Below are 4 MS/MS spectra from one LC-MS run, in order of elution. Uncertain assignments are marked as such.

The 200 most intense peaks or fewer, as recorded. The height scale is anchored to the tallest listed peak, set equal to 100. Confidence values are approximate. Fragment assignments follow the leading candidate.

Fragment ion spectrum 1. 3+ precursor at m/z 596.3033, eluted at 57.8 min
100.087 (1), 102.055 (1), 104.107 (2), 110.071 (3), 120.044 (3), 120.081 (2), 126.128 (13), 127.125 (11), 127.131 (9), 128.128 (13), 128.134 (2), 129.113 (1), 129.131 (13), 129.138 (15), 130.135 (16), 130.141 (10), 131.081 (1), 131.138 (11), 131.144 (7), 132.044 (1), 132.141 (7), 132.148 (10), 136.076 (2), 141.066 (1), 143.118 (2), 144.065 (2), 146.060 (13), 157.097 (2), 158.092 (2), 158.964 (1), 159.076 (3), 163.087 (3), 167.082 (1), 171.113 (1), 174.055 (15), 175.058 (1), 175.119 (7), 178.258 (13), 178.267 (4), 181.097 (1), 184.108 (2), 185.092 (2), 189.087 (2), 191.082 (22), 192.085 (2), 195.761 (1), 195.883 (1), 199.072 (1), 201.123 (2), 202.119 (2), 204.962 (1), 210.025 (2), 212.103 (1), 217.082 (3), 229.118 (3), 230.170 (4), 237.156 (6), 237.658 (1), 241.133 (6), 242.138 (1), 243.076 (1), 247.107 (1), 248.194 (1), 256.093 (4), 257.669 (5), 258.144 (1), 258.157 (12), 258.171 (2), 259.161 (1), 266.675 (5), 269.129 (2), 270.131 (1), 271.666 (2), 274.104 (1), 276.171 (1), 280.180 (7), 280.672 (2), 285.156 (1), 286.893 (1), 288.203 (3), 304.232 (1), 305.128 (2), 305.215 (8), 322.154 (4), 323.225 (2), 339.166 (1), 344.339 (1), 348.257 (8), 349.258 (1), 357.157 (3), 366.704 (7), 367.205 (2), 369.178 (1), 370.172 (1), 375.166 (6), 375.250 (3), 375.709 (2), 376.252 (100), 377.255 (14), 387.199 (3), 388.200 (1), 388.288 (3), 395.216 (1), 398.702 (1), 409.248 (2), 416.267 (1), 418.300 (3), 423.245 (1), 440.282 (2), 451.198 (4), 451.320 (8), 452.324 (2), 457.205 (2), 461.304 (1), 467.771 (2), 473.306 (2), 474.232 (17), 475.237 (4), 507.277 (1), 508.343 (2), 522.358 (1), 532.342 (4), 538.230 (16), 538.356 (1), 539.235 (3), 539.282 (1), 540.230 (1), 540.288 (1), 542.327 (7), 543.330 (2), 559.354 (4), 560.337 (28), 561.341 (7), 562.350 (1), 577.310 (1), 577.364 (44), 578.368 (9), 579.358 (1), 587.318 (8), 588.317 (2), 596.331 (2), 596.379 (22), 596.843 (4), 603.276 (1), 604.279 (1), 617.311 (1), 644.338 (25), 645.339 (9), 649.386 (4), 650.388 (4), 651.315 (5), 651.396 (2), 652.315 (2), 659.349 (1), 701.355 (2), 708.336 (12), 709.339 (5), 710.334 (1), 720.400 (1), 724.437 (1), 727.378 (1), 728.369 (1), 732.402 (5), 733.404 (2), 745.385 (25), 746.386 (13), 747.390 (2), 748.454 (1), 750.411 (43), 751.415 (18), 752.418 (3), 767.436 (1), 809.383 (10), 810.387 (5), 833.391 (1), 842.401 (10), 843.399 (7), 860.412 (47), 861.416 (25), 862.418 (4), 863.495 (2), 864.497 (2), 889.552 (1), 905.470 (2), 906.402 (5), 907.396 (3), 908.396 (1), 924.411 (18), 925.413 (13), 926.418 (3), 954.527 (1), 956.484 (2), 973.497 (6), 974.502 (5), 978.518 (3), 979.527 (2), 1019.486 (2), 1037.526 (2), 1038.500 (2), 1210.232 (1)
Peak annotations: {"175.119": "y1 +R", "322.154": "y2 +M[+15.9949]", "451.198": "y3 +E", "538.230": "y4 +S", "651.315": "y5 +L", "708.336": "y6 +G", "809.383": "y7 +T", "924.411": "y8 +D", "376.252": "b1 +[+304.2071]-A", "473.306": "b2 +P", "560.337": "b3 +S", "750.411": "b4 +W[+3.9949]", "863.495": "b5 +I", "978.518": "b6 +D", "158.092": "y1-NH3", "258.157": "y2-CH4SO", "305.128": "y2-NH3", "387.199": "y3-CH4SO", "474.232": "y4-CH4SO", "587.318": "y5-CH4SO", "644.338": "y6-CH4SO", "745.385": "y7-CH4SO", "860.412": "y8-CH4SO", "906.402": "y8-H2O", "973.497": "y9-CH4SO", "1019.486": "y9-H2O", "542.327": "b3-H2O", "732.402": "b4-H2O", "348.257": "a1", "532.342": "a3", "256.093": "internal-DTG-H2O", "258.144": "internal-GLS", "274.104": "internal-DTG", "357.157": "internal-PSW[+3.9949]-H2O", "375.166": "internal-PSW[+3.9949]", "603.276": "internal-PSW[+3.9949]ID", "102.055": "E immonium", "129.113": "R immonium", "305.215": "cleaved tag", "126.128": "reporter", "127.125": "reporter", "127.131": "reporter", "128.128": "reporter", "128.134": "reporter", "129.131": "reporter", "129.138": "reporter", "130.135": "reporter", "130.141": "reporter", "131.138": "reporter", "131.144": "reporter", "132.141": "reporter", "132.148": "reporter", "259.161": "y2-CH4SO 13C", "349.258": "a1 13C", "377.255": "b1 13C", "388.200": "y3-CH4SO 13C", "475.237": "y4-CH4SO 13C", "539.235": "y4 13C", "543.330": "b3-H2O 13C", "561.341": "b3 13C", "562.350": "b3 13C2", "588.317": "y5-CH4SO 13C", "645.339": "y6-CH4SO 13C", "652.315": "y5 13C", "709.339": "y6 13C", "733.404": "b4-H2O 13C", "746.386": "y7-CH4SO 13C", "747.390": "y7-CH4SO 13C2", "751.415": "b4 13C", "752.418": "b4 13C2", "810.387": "y7 13C", "861.416": "y8-CH4SO 13C", "862.418": "y8-CH4SO 13C2", "864.497": "b5 13C", "925.413": "y8 13C", "926.418": "y8 13C2", "974.502": "y9-CH4SO 13C", "979.527": "b6 13C"}
Leading candidate: [+304.2071]-APSW[+3.9949]IDTGLSEM[+15.9949]R
Certainty: high
Stretches of unproven order: none

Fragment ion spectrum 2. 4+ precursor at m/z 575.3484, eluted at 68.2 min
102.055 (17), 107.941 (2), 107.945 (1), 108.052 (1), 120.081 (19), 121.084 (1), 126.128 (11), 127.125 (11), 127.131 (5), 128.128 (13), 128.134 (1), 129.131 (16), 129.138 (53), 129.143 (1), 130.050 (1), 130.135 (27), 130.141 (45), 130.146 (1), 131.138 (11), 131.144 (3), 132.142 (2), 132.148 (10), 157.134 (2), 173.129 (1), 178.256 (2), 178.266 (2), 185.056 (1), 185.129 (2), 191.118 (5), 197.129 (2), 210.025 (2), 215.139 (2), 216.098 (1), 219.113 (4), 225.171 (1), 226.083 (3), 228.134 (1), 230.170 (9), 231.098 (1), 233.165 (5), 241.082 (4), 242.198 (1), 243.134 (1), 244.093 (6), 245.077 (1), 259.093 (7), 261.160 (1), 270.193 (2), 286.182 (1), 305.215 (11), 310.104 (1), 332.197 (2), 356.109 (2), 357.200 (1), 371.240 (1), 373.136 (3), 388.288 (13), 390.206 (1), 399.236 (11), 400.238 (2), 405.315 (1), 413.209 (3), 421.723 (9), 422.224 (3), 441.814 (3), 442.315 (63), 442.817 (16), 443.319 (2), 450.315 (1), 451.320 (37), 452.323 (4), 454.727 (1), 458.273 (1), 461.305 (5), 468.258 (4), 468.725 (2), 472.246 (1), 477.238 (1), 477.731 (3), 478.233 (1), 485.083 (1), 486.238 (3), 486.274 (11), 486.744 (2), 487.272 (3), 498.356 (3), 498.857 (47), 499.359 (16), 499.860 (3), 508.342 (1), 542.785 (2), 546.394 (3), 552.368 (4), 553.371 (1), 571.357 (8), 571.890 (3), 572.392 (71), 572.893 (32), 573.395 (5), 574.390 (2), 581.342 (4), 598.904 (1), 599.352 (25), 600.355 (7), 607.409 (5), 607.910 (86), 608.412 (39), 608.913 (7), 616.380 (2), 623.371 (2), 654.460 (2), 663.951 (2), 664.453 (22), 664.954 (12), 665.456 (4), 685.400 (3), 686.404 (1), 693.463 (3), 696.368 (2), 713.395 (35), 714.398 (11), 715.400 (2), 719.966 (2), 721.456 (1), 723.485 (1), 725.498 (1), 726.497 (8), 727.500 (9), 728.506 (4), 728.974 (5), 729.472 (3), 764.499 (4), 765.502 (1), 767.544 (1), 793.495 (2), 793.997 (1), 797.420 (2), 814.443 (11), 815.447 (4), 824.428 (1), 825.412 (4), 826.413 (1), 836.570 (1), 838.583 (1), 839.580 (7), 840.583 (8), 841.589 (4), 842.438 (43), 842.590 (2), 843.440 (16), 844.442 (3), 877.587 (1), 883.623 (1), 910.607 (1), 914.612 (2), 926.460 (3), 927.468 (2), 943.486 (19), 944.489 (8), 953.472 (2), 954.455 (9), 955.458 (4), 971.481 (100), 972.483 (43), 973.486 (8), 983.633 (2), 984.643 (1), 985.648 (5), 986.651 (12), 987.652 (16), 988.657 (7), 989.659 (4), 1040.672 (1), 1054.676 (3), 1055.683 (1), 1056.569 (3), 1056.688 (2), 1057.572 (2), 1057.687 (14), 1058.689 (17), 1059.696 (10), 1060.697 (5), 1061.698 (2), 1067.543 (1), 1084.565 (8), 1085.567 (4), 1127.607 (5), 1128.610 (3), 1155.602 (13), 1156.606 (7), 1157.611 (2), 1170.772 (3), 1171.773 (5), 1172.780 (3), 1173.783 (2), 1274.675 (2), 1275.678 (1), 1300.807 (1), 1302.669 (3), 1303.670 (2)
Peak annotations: {"451.320": "y1 +K[+304.2071]", "883.623": "y2 +K[+304.2071]", "442.315": "y2^2+", "498.857": "y3^2+ +L", "572.392": "y4^2+ +F", "607.910": "y5^2+ +A", "664.453": "y6^2+ +I", "728.974": "y7^2+ +E", "793.495": "y8^2+ +E", "270.193": "b2 +RI", "399.236": "b3 +E", "599.352": "b5 +SL", "713.395": "b6 +N", "357.200": "b6^2+", "842.438": "b7 +E", "421.723": "b7^2+", "971.481": "b8 +E", "1084.565": "b9 +I", "542.785": "b9^2+", "1155.602": "b10 +A", "1302.669": "b11 +F", "719.966": "y7-H2O^2+", "191.118": "b3-H2O^2+", "468.258": "b4-H2O", "581.342": "b5-H2O", "696.368": "b6-NH3", "824.428": "b7-H2O", "825.412": "b7-NH3", "413.209": "b7-NH3^2+", "953.472": "b8-H2O", "954.455": "b8-NH3", "477.238": "b8-H2O^2+", "477.731": "b8-NH3^2+", "1067.543": "b9-NH3", "242.198": "a2", "371.240": "a3", "571.357": "a5", "685.400": "a6", "814.443": "a7", "943.486": "a8", "1056.569": "a9", "1127.607": "a10", "1274.675": "a11", "157.134": "internal-IA-CO", "185.129": "internal-IA", "215.139": "internal-IE-CO", "216.098": "internal-NE-CO", "219.113": "internal-AF", "226.083": "internal-NE-H2O", "228.134": "internal-LN", "231.098": "internal-EE-CO", "233.165": "internal-FL-CO", "241.082": "internal-EE-H2O", "243.134": "internal-IE", "244.093": "internal-NE", "259.093": "internal-EE", "261.160": "internal-FL", "332.197": "internal-IAF", "373.136": "internal-NEE", "546.394": "internal-LK[+304.2071]", "693.463": "internal-FLK[+304.2071]", "764.499": "internal-AFLK[+304.2071]", "102.055": "E immonium", "120.081": "F immonium", "305.215": "cleaved tag", "126.128": "reporter", "127.125": "reporter", "127.131": "reporter", "128.128": "reporter", "128.134": "reporter", "129.131": "reporter", "129.138": "reporter", "129.143": "reporter", "130.135": "reporter", "130.141": "reporter", "130.146": "reporter", "131.138": "reporter", "131.144": "reporter", "132.142": "reporter", "132.148": "reporter", "121.084": "F immonium 13C", "400.238": "b3 13C", "422.224": "b7^2+ 13C", "442.817": "y2^2+ 13C", "443.319": "y2^2+ 13C2", "452.323": "y1 13C", "478.233": "b8-NH3^2+ 13C", "499.359": "y3^2+ 13C", "499.860": "y3^2+ 13C2", "572.893": "y4^2+ 13C", "573.395": "y4^2+ 13C2", "600.355": "b5 13C", "608.412": "y5^2+ 13C", "608.913": "y5^2+ 13C2", "664.954": "y6^2+ 13C", "665.456": "y6^2+ 13C2", "686.404": "a6 13C", "714.398": "b6 13C", "715.400": "b6 13C2", "729.472": "y7^2+ 13C", "765.502": "internal-AFLK[+304.2071] 13C", "793.997": "y8^2+ 13C", "815.447": "a7 13C", "826.413": "b7-NH3 13C", "843.440": "b7 13C", "844.442": "b7 13C2", "944.489": "a8 13C", "955.458": "b8-NH3 13C", "972.483": "b8 13C", "973.486": "b8 13C2", "1057.572": "a9 13C", "1085.567": "b9 13C", "1128.610": "a10 13C", "1156.606": "b10 13C", "1157.611": "b10 13C2", "1275.678": "a11 13C", "1303.670": "b11 13C"}
Leading candidate: RIESLNEEIAFLK[+304.2071]K[+304.2071]
Certainty: very high
Stretches of unproven order: R1-I2, S4-L5

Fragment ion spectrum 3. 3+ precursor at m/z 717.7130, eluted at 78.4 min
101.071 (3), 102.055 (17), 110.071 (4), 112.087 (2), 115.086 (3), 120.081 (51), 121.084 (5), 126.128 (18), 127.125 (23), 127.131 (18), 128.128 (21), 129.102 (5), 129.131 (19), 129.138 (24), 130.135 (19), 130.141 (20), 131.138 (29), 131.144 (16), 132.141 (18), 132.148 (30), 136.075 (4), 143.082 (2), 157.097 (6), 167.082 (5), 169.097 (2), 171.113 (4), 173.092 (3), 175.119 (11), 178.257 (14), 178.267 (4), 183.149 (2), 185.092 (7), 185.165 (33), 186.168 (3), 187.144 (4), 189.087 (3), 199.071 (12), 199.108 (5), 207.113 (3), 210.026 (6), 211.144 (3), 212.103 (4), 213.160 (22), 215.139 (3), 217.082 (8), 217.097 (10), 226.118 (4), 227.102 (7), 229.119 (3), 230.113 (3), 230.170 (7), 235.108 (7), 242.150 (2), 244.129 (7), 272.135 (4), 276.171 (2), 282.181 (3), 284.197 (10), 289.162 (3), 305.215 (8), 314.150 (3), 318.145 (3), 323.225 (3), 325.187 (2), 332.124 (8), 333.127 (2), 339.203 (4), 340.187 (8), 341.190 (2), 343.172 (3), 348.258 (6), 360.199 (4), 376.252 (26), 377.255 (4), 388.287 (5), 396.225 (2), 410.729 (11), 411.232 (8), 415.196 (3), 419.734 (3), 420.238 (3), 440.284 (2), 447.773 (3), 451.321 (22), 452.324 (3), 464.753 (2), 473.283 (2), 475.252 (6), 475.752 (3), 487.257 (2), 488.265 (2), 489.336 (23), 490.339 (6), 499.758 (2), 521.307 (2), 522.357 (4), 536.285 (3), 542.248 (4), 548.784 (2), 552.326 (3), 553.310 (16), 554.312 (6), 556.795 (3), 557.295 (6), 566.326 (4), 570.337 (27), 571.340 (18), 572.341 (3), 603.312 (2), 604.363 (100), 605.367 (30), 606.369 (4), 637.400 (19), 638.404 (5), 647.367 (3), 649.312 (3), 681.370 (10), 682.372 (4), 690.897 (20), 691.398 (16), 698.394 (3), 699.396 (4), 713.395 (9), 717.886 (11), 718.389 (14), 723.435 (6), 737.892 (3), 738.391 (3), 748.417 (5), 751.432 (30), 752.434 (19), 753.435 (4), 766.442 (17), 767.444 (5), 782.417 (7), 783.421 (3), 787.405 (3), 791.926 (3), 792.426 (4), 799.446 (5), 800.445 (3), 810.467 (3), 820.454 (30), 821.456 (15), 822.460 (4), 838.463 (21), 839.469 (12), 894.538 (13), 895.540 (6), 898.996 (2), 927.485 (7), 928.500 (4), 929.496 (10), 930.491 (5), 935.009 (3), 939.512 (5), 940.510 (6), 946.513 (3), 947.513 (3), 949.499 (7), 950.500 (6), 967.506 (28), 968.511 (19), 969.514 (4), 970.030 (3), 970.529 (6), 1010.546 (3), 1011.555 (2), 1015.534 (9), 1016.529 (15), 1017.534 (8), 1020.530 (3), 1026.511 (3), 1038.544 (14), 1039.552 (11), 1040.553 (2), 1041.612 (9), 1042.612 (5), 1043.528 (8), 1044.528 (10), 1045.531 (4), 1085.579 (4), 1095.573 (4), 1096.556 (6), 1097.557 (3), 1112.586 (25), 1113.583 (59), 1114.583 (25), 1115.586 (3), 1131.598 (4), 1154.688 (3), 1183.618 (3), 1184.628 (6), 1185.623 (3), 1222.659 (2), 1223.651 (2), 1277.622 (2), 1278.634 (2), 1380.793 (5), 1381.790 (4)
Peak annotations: none made
Leading candidate: unassigned

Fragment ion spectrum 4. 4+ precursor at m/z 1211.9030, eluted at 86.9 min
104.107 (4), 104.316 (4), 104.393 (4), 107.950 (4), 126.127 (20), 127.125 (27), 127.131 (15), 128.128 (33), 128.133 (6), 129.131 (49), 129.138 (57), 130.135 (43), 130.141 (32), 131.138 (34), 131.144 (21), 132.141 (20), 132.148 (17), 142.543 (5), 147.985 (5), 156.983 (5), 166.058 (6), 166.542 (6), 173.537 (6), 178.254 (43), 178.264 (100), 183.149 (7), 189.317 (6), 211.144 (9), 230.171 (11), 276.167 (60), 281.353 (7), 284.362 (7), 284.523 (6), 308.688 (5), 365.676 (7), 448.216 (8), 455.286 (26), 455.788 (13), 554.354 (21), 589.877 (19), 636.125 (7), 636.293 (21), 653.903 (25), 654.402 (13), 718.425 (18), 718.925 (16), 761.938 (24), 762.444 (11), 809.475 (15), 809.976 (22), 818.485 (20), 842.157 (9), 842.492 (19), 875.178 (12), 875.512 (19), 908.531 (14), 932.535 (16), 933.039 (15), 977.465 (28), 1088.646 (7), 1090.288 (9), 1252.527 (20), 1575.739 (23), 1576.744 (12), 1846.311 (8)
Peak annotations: {"276.167": "y2 +TR", "448.216": "y4 +GD", "636.293": "y6 +ST", "977.465": "y9 +NQV", "1252.527": "y11 +C[+57.0215]D", "1575.739": "y14 +PLI", "455.286": "b3^2+ +[+304.2071]-GK[+304.2071]D", "554.354": "b5^2+ +VV", "589.877": "b6^2+ +A", "653.903": "b7^2+ +Q", "718.425": "b8^2+ +E", "761.938": "b9^2+ +S", "818.485": "b10^2+ +L", "932.535": "b12^2+ +LD", "842.157": "b16^3+", "875.178": "b17^3+ +V", "1090.288": "b24^3+", "809.475": "b10-H2O^2+", "809.976": "b10-NH3^2+", "183.149": "internal-PL-CO", "211.144": "internal-PL", "126.127": "reporter", "127.125": "reporter", "127.131": "reporter", "128.128": "reporter", "128.133": "reporter", "129.131": "reporter", "129.138": "reporter", "130.135": "reporter", "130.141": "reporter", "131.138": "reporter", "131.144": "reporter", "132.141": "reporter", "132.148": "reporter", "455.788": "b3^2+ 13C", "654.402": "b7^2+ 13C", "718.925": "b8^2+ 13C", "762.444": "b9^2+ 13C", "842.492": "b16^3+ 13C", "875.512": "b17^3+ 13C", "933.039": "b12^2+ 13C", "1576.744": "y14 13C"}
Leading candidate: [+304.2071]-GK[+304.2071]DVVAQESLLDGGNK[+304.2071]VVIGGFGDPLIC[+57.0215]DNQVSTGDTR isolated at M+1
Certainty: high
Stretches of unproven order: G1-D3, L11-D12, G13-K16, V18-D24, P25-I27, C28-D29, N30-V32, S33-T34, G35-D36, T37-R38

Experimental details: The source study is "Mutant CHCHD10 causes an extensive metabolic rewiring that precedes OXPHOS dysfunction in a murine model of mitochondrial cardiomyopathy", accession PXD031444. This one is from Mus musculus. Conditions of this sample: material: heart. Proteolysis: trypsin. Fragment spectra were generated by HCD and measured on Orbitrap Fusion Lumos.